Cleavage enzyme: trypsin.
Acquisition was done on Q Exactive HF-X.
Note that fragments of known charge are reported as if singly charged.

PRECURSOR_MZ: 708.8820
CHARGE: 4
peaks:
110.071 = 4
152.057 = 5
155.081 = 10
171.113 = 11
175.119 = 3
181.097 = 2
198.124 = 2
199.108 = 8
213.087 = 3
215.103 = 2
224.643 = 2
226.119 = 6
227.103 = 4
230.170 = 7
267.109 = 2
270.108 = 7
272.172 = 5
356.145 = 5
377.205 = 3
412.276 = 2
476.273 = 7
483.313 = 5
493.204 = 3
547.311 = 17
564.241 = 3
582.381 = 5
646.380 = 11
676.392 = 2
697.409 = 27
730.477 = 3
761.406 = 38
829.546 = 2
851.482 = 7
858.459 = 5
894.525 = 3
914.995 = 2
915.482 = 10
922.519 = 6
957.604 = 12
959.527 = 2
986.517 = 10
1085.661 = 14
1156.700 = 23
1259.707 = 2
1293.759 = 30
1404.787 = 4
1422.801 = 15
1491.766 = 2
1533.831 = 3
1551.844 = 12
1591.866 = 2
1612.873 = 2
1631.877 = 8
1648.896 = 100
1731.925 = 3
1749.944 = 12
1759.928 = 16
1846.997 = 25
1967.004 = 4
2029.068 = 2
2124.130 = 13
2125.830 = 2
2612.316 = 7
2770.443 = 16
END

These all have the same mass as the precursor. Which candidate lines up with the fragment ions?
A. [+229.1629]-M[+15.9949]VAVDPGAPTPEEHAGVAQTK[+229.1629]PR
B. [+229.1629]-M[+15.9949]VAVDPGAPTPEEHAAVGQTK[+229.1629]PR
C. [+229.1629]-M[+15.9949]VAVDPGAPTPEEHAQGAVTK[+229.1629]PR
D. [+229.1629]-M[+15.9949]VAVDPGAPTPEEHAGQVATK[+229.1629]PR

Option C, [+229.1629]-M[+15.9949]VAVDPGAPTPEEHAQGAVTK[+229.1629]PR. Per candidate, the matched b and y ions number 20 for A, 20 for B, 22 for C and 20 for D.

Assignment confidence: high, 99%
Peak assignments:
ion	m/z
y13	1648.90
b5	761.41
y10	1293.76
b5-CH4SO	697.41
y15	1847.00
y9	1156.70
b3	547.31
y11	1422.80
y8	1085.66
y7	957.60
y12	1551.84
y14	1749.94
b4	646.38
internal VA	171.11
internal PG	155.08
b8	986.52
b7	915.48
y13-NH3	1631.88
internal PT	199.11
tag ion	230.17
b7-CH4SO	851.48
b2	476.27
internal DPG	270.11
internal PGA	226.12
b8-CH4SO	922.52
b6	858.46
b4-CH4SO	582.38
internal PEE	356.15
y2	272.17
b3-CH4SO	483.31
y11-H2O	1404.79
internal PE	227.10
imm(H)	110.07
internal DP	213.09
b1	377.21
y4	730.48
y14-H2O	1731.93
internal PEEH	493.20
internal PEEHA	564.24
y1	175.12
y12-H2O	1533.83
internal VD	215.10
b2-CH4SO	412.28
internal EH	267.11
y5	829.55
internal PT-H2O	181.10
y15-H2O 2+	915.00
y16 2+	959.53